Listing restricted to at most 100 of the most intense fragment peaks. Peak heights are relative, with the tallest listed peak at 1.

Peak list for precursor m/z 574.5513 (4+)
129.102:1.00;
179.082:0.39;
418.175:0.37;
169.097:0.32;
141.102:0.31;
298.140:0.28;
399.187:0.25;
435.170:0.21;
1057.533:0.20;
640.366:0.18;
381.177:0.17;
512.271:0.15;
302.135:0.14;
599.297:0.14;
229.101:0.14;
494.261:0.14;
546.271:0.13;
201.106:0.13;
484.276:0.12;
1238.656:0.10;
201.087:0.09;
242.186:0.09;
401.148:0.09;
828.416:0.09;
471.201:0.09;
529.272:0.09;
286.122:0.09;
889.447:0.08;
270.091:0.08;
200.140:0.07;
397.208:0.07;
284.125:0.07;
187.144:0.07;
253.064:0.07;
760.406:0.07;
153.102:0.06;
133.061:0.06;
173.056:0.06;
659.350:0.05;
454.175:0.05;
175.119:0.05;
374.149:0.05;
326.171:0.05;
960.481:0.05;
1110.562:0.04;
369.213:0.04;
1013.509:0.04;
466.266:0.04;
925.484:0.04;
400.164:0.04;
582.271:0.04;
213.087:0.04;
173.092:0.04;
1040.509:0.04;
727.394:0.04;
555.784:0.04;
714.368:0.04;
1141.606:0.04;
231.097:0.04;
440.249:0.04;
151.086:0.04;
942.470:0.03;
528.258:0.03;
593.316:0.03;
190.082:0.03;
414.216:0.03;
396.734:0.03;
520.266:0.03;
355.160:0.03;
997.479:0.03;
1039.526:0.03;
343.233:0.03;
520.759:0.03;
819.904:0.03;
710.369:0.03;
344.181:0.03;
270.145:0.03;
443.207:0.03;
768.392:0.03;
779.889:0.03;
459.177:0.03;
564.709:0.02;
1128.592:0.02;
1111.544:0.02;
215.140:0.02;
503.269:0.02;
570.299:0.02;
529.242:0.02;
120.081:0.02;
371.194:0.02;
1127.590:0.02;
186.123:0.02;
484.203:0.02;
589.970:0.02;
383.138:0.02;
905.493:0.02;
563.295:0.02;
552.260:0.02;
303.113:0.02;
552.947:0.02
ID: PAETLKPMGNAKPAETLKPMGN (prob. 99%)
Molecular formula: C99H167N27O31S2
Monoisotopic mass: 2294.1763 Da
Cleavages seen: 19 of 21
Protein: Myosin light chain kinase, smooth muscle (MYLK, Q15746)
Position in protein: 1031-1052
Species: Homo sapiens
Observed mass: 2294.176 Da
Order not fixed by the main ion series: P1-A2, P19-M20
Peak assignments: y1 (133.06), a2 (141.10), b2-18 (151.09), b2 (169.10), y2-17 (173.06), internal AE-28 (173.09), internal TL-28 (187.14), y2 (190.08), internal AK (200.14), internal AE (201.09), internal PM-28 (201.11), internal ET-18 (213.09), internal TL (215.14), internal PM (229.10), internal ET (231.10), internal LK (242.19), a3 (270.15), internal AET-18 (284.13), internal PMG (286.12), b3 (298.14), internal AET (302.14), y3-18 (303.11), internal ETL-18 (326.17), internal TLK (343.23), internal ETL (344.18), b7(2+) (369.21), a4 (371.19), internal MGNA (374.15), b4-18 (381.18), b4 (399.19), y4-18 (400.16), y4-17 (401.15), internal KPMG (414.22), y4 (418.18), internal PMGNA (471.20), a5 (484.28), b5-18 (494.26), b5 (512.27), b10(2+) (520.27), y10-17(2+) (520.76), y5-17 (529.24), y10(2+) (529.27), y5 (546.27), b11(2+) (555.78), precursor-17(4+) (570.30), y11(2+) (593.32), internal PMGNAK (599.30), b6 (640.37), y6 (659.35), y14(2+) (714.37), y7 (760.41), b15(2+) (768.39), y15(2+) (779.89), y16-17(2+) (819.90), y16(2+) (828.42), y8 (889.45), b9 (925.48), y9-18 (942.47), y9 (960.48), b10 (1039.53), y10-17 (1040.51), y10 (1057.53), b11 (1110.56), b12 (1238.66)

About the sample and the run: Taxon: Homo sapiens. Sample details: clinical group: histologically normal; time: adult; material: colon; extract: basic reversed-phase peptide fractionation; method: basic reversed-phase fractionation, LTQ Orbitrap Elite; fraction: 13. Fragmentation mode: HCD.